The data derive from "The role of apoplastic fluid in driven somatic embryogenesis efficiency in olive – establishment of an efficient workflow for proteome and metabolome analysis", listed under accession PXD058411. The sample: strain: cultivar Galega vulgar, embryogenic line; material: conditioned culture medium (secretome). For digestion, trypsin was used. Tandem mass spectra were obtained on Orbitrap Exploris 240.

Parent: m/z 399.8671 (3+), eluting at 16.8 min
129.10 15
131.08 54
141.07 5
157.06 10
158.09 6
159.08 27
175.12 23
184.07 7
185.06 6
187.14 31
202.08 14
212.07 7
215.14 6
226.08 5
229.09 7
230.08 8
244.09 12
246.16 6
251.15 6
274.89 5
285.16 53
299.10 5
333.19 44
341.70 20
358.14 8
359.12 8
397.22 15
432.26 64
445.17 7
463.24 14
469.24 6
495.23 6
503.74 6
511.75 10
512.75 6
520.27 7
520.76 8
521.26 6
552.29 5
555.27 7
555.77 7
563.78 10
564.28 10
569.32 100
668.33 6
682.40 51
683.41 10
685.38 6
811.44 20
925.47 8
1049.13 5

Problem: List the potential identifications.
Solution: ASNNEIHVSAR
How sure: 0.90

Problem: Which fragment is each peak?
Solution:
* 131.08 = a2+
* 141.07 = b2-H2O+
* 158.09 = y1-NH3+
* 159.08 = b2+
* 175.12 = y1+
* 184.07 = internal SN-H2O
* 202.08 = internal SN
* 226.08 = internal NE-H2O
* 229.09 = internal NN
* 244.09 = internal NE
* 246.16 = y2+
* 251.15 = internal IH
* 285.16 = y5++
* 333.19 = y3+
* 341.70 = y6++
* 358.14 = internal NNE
* 397.22 = y7-H2O++
* 432.26 = y4+
* 445.17 = internal SNNE
* 463.24 = y8++
* 511.75 = y9-NH3++
* 520.27 = y9++
* 552.29 = y5-NH3+
* 555.27 = y10-NH3++
* 555.77 = y10-NH3++ isotope
* 563.78 = y10++
* 564.28 = y10++ isotope
* 569.32 = y5+
* 682.40 = y6+
* 811.44 = y7+

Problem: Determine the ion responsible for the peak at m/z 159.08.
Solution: That peak, m/z 159.08, is b2+: the first 2 residues (AS), charge 1+.

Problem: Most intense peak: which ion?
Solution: For m/z 569.32, the assignment is y5+: the last 5 residues (HVSAR), charge 1+.

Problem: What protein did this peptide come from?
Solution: PRp27-like protein (OLEA9_A082513, I6ZPI0), residues 95 to 105 (shared; other genes: 4).

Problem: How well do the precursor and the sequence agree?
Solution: The error is -8.6 ppm, given a calculated m/z of 399.8705.